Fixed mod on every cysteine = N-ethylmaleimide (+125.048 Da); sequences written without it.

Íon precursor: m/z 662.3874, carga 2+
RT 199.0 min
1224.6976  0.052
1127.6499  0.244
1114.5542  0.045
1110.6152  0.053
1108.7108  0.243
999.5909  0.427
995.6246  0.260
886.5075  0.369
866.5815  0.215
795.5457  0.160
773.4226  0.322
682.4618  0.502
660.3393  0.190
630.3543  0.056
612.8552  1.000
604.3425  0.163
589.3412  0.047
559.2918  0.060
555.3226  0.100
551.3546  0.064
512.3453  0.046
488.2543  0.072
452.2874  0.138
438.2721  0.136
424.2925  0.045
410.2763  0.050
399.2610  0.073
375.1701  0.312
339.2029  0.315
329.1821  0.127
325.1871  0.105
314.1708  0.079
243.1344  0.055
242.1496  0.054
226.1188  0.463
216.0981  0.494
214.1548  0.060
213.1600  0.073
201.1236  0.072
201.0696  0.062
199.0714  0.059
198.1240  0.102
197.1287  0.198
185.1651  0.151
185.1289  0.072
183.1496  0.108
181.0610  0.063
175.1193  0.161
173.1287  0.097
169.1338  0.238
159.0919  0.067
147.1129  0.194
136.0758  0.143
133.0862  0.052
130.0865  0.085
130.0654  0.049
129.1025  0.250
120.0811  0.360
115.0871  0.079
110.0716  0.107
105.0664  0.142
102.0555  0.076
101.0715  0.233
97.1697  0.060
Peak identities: 147.1129: y1 | 375.1701: y2 | 488.2543: y3 | 559.2918: y4 | 660.3393: y5 | 773.4226: y6 | 886.5075: y7 | 999.5909: y8 | 1127.6499: y9 | 1224.6976: y10 | 612.8552: y10++ | 197.1287: b2 | 325.1871: b3 | 438.2721: b4 | 551.3546: b5 | 129.1025: y1-H2O | 130.0865: y1-NH3 | 1110.6152: y9-NH3 | 555.3226: y9-H2O++ | 604.3425: y10-NH3++ | 169.1338: a2 | 410.2763: a4 | 185.1289: int. AI | 198.1240: int. PQ-CO | 214.1548: int. QL-CO | 226.1188: int. PQ | 242.1496: int. QL | 339.2029: int. PQL | 399.2610: int. IITA | 452.2874: int. PQLI | 101.0715: Q immonium
Candidate: VPQLIITAICK
Estimated probability: 99%
Modifications: only the fixed ones; Formula: C61H106N14O16S; Calculated monoisotopic mass: 1322.7632 Da; Bonds covered: 10 of 10; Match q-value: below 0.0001; Neutral mass: 1322.760 Da
Likely interfering peptide: SQLEALPILALR [z=2] - 175.1193: y1 | 216.0981: b2 | 329.1821: b3 | 682.4618: y6 | 795.5457: y7 | 866.5815: y8 | 995.6246: y9 | 1108.7108: y10

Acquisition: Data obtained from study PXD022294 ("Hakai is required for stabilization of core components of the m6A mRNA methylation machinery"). Sample source (organism): Drosophila melanogaster. Digestion enzyme: trypsin. For these measurements the instrument was Q Exactive Plus and fragmentation was done by HCD.